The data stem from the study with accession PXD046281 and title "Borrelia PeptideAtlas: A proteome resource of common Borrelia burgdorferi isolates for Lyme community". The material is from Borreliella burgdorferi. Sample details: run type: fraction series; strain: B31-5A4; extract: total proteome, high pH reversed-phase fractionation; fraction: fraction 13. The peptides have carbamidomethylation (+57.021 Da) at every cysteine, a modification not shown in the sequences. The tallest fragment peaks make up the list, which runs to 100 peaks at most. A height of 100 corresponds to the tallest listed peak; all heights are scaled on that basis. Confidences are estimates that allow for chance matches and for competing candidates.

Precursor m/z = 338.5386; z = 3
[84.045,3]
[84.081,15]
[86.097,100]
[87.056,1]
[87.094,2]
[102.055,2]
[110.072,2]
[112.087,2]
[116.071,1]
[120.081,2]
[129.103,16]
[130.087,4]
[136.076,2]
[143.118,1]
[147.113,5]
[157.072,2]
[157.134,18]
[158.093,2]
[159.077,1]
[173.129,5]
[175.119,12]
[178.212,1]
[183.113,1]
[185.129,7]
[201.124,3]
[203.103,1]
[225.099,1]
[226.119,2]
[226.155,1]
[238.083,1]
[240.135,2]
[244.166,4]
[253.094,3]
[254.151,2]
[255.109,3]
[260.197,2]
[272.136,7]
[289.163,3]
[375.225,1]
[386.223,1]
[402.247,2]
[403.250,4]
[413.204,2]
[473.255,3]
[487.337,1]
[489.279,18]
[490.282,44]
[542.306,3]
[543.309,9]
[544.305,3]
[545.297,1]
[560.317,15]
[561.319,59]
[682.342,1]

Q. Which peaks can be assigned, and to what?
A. 175.119 -> y1, 289.163 -> y2, 402.247 -> y3, 489.279 -> y4, 560.317 -> y5, 158.093 -> y1-NH3, 272.136 -> y2-NH3, 542.306 -> y5-H2O, 185.129 -> a2, 159.077 -> int. AS, 173.129 -> int. SI-CO, 183.113 -> int. SI-H2O, 201.124 -> int. SI, 84.081 -> immonium K-NH3, 86.097 -> immonium L/I, 87.056 -> immonium N, 112.087 -> immonium R-NH3

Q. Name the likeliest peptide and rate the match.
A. [+42.0106]-IGKIASINR (good, 90%)

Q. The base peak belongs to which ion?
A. The peak at m/z 86.097 is immonium L/I: the immonium ion of leucine or isoleucine.

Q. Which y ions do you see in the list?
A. y1, y2, y3, y4 and y5.

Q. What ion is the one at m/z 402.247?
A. The ion at m/z 402.247 is y3, corresponding to the last 3 residues (INR), charge 1+.

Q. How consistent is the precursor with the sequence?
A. From the calculated m/z, 338.5416, an error of -8.8 ppm follows.